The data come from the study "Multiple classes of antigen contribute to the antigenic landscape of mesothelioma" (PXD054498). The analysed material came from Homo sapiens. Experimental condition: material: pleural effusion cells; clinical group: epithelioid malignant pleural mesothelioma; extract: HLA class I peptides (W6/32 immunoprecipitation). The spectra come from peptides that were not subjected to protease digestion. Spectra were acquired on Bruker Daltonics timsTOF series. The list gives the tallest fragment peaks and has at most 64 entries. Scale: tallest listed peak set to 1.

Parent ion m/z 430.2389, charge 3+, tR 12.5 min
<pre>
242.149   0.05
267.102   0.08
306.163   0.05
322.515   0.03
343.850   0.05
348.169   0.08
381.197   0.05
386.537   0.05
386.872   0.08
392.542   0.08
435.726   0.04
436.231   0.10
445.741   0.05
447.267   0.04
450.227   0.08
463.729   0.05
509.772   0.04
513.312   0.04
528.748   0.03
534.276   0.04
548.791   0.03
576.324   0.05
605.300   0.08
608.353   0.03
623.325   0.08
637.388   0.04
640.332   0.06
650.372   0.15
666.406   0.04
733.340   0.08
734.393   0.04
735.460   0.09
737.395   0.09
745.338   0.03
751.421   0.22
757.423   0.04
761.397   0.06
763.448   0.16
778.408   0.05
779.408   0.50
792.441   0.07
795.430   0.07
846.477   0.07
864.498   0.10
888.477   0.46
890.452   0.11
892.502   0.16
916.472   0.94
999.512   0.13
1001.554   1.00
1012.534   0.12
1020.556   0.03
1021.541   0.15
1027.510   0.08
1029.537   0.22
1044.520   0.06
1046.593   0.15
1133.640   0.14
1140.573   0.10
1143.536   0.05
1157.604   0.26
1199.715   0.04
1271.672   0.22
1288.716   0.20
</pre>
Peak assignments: y5 at 666.406; y6 +E at 795.430; y9²⁺ +EVK at 576.324; b2 +HE at 267.102; b5 +VKE at 623.325; b6 +R at 779.408; b7 +H at 916.472; b8 +I at 1029.537; b9 +Q at 1157.604; y2-H2O at 242.149; y6-NH3 at 778.408; y9-H2O at 1133.640; b3-H2O at 348.169; b5-H2O at 605.300; b6-H2O at 761.397; b6-H2O²⁺ at 381.197; b7-NH3²⁺ at 450.227; b8-NH3 at 1012.534; b9-NH3 at 1140.573; a6 at 751.421; a7 at 888.477; a8 at 1001.554; internal VKER at 513.312
Peptide call: HEVKERHIQL
Match confidence: secure
Theoretical neutral mass: 1287.7048 Da | Error: -7.7 ppm | Explained intensity: 60% | Cleavages seen: 8 of 9 | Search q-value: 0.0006 | Protein's organism: Homo sapiens | Residues whose order the peaks leave open: V3-K4